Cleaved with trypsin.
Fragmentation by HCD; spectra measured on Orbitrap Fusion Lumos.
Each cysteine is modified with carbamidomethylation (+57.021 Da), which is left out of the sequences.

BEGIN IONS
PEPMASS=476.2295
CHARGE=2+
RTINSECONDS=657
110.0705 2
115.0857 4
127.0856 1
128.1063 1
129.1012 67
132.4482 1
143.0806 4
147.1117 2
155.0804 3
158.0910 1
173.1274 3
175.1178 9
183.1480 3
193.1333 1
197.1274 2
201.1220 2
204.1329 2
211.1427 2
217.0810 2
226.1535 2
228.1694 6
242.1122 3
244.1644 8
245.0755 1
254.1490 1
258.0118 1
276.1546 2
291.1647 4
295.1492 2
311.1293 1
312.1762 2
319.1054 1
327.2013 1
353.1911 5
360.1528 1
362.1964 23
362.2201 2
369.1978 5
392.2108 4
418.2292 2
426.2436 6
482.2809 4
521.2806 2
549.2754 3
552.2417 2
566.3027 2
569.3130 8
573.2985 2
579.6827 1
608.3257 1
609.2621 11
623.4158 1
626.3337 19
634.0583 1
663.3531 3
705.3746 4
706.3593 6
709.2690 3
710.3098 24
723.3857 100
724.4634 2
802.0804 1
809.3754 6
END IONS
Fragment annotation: [(115.0857, "a2"), (129.1012, "y1-H2O"), (143.0806, "b2"), (147.1117, "y1"), (204.1329, "y2"), (291.1647, "y3"), (392.2108, "y4"), (552.2417, "y5"), (609.2621, "y6"), (710.3098, "y7"), (809.3754, "y8")]
Top candidate: AAVTGCTSGK
Conf.: very strong, 99%
Alternatives: nothing close
PTMs: only the fixed ones
Matched intensity: 32%
Backbone bonds with an ion: 8 of 9
Order taken from the database: none